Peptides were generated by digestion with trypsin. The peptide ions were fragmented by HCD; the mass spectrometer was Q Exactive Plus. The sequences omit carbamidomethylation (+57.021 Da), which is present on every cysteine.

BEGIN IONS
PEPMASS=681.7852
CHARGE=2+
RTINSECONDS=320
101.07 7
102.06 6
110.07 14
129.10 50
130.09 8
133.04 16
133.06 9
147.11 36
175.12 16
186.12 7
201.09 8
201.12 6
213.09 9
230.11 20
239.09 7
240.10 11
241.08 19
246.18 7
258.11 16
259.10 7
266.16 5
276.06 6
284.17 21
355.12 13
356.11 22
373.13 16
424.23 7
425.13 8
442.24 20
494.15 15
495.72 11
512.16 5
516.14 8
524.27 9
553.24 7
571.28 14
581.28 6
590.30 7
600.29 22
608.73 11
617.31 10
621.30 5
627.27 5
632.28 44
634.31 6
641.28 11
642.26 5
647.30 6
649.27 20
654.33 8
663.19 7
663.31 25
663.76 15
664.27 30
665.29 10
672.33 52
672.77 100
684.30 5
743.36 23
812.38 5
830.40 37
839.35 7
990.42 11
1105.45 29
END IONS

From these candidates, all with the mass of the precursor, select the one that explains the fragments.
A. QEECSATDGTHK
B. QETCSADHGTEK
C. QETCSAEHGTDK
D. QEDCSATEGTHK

Answer: D, QEDCSATEGTHK. Matched b and y ions per candidate: 7 for A, 6 for B, 5 for C and 13 for D.

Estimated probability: 99%
Marked peaks:
101.07	a1
102.06	Imm-E
110.07	Imm-H
129.10	y1-H2O
130.09	y1-NH3
133.04	Imm-C(cam)
147.11	y1
230.11	a2
240.10	b2-H2O
241.08	b2-NH3
258.11	b2
266.16	y2-H2O
276.06	int(DC)
284.17	y2
355.12	b3-H2O
356.11	b3-NH3
373.13	b3
424.23	y4-H2O
442.24	y4
495.72	y9²⁺
516.14	b4-NH3
571.28	y5
608.73	b11²⁺
654.33	y6-H2O
672.33	y6
672.77	precursor-H2O²⁺
743.36	y7
812.38	y8-H2O
830.40	y8
990.42	y9
1105.45	y10